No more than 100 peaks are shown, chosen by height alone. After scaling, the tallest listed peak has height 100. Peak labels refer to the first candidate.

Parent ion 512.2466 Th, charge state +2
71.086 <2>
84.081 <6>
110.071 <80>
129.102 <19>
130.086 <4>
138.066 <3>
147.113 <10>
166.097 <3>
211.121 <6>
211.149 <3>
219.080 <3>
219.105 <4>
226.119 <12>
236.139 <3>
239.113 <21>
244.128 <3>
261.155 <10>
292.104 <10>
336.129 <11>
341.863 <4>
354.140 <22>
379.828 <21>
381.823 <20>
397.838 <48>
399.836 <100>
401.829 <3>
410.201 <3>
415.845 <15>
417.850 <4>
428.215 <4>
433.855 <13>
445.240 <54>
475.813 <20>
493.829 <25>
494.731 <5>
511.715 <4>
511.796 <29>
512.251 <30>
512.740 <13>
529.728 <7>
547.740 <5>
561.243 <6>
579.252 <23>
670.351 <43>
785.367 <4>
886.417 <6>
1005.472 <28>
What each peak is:
147.113 → y1 +K
261.155 → y2 +N
445.240 → y4 +PS
670.351 → y6 +PQ
886.417 → y8 +TD
239.113 → b2 +HT
354.140 → b3 +D
579.252 → b5 +PQ
129.102 → y1-H2O
130.086 → y1-NH3
244.128 → y2-NH3
428.215 → y4-NH3
336.129 → b3-H2O
561.243 → b5-H2O
211.121 → a2
226.119 → int PQ
410.201 → int PQPS
84.081 → imm(K-NH3)
110.071 → imm(H)
Proposed sequence: HTDPQPSNK
Estimated probability: 99%
Elemental formula: C42H66N14O16 | Theoretical neutral mass: 1022.4781 Da | Mass error: +0.5 ppm | Intensity explained: 44% | Bond coverage: 6 of 8 | Protein: Centromere-associated protein E (CENPE, Q02224) | Residues: 2518-2526 | Measured neutral mass: 1022.479 Da | Residues the ladder does not order: P4-Q5, P6-S7

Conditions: organism=Homo sapiens. Protease: none. The spectra were recorded on orbitrap.